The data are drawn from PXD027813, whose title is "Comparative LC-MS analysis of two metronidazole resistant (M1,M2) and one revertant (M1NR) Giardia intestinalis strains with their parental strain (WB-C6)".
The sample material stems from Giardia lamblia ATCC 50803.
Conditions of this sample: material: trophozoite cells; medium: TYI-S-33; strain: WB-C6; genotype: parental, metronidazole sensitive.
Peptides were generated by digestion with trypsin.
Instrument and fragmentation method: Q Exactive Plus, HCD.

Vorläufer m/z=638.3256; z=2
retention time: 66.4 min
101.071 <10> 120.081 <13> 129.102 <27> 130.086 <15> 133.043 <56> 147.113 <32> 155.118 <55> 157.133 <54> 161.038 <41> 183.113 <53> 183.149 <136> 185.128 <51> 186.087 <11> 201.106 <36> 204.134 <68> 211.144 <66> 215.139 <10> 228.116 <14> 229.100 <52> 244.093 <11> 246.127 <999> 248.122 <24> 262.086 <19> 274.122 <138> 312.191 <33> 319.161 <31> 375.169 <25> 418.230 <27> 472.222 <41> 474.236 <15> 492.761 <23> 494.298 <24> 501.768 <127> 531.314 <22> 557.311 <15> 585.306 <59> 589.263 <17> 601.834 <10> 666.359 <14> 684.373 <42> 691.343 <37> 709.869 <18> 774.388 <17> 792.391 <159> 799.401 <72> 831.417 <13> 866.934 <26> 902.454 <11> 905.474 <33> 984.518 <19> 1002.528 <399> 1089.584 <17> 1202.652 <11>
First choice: C(cam)IPITC(cam)IVDGK
Probability correct: 99%
Mods: carbamidomethylation on C1 and carbamidomethylation on C6; Molecular formula: C54H94N14O17S2; Calculated monoisotopic mass: 1274.6363 Da; Explained intensity: 80%; Bond coverage: 9 of 10; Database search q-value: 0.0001; Protein's organism: Giardia intestinalis; Precursor neutral mass: 1274.637 Da
Ions assigned:
101.071 <10>(?) 120.081 <13>(?) 129.102 <27>(y1-H2O) 130.086 <15>(y1-NH3) 133.043 <56>(a1) 147.113 <32>(y1) 155.118 <55>(?) 157.133 <54>(?) 161.038 <41>(?) 183.113 <53>(?) 183.149 <136>(internal IP-CO) 185.128 <51>(?) 186.087 <11>(?) 201.106 <36>(?) 204.134 <68>(y2) 211.144 <66>(internal IP) 215.139 <10>(internal IT) 228.116 <14>(?) 229.100 <52>(?) 244.093 <11>(?) 246.127 <999>(a2) 248.122 <24>(?) 262.086 <19>(internal TC(cam)) 274.122 <138>(b2) 312.191 <33>(internal PIT) 319.161 <31>(y3) 375.169 <25>(internal ITC(cam)) 418.230 <27>(y4) 472.222 <41>(internal PITC(cam)) 474.236 <15>(internal TC(cam)IV) 492.761 <23>(y9-H2O++) 494.298 <24>(?) 501.768 <127>(y9++) 531.314 <22>(y5) 557.311 <15>(a5) 585.306 <59>(b5) 589.263 <17>(?) 601.834 <10>(?) 666.359 <14>(?) 684.373 <42>(internal PITC(cam)IV) 691.343 <37>(y6) 709.869 <18>(?) 774.388 <17>(y7-H2O) 792.391 <159>(y7) 799.401 <72>(?) 831.417 <13>(?) 866.934 <26>(?) 902.454 <11>(?) 905.474 <33>(y8) 984.518 <19>(y9-H2O) 1002.528 <399>(y9) 1089.584 <17>(?) 1202.652 <11>(?)